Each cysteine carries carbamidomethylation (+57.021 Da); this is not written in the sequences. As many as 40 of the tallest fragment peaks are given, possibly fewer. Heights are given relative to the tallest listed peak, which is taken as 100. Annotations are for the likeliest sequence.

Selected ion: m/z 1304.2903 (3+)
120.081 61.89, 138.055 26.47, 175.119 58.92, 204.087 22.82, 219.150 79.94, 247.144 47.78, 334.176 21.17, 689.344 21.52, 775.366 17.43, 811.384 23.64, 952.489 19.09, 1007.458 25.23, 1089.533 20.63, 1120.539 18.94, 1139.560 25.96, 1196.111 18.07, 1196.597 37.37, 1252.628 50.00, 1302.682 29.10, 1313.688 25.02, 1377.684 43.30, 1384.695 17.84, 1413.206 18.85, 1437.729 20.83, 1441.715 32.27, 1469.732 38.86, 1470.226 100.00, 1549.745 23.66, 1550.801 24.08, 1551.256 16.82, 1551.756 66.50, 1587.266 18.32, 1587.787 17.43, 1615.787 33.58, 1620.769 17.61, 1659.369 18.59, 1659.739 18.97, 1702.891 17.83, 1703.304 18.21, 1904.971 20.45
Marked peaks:
  120.081 imm F
  175.119 y_1
  219.150 a_2
  247.144 b_2
  334.176 b_3
  689.344 y_11++
  775.366 y_13++
  952.489 y_17++
  1007.458 y_8
  1120.539 y_9
  1139.560 y_21++
  1196.111 y_22++
  1313.688 y_11-CH4SO
  1377.684 y_11
  1469.732 y_29++
  1470.226 y_29++ M+1
  1549.745 y_13
  1551.256 y_30++
  1620.769 y_14
Candidate sequences:
  FVSSSSSGAYGGGYGGVLTASDGLLAGN[Deamidated]EKLTM[Oxidation]QNLNDR: fairly confident
Mods: deamidation on N28 and oxidation on M33
Monoisotopic mass: 3909.8327 Da
Error: +4.2 ppm
From protein: Keratin, type I cytoskeletal 19 (KRT19, P08727)
Order taken from the database: F1-V2, S4-A9, G11-V17, T19-D22, G23-L25, G27-N28, E29-K30, T32-D38

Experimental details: Sample species: Homo sapiens. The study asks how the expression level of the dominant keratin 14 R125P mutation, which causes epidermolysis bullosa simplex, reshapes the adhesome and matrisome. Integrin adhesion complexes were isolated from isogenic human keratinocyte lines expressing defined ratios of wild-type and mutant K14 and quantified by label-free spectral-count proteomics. Experimental condition: material: integrin adhesion complexes from keratinocytes; time: 72 h culture; extract: DTBP-crosslinked integrin adhesion complex isolation, in-gel trypsin digestion. Protease used: trypsin. The instrument used was Q Exactive HF.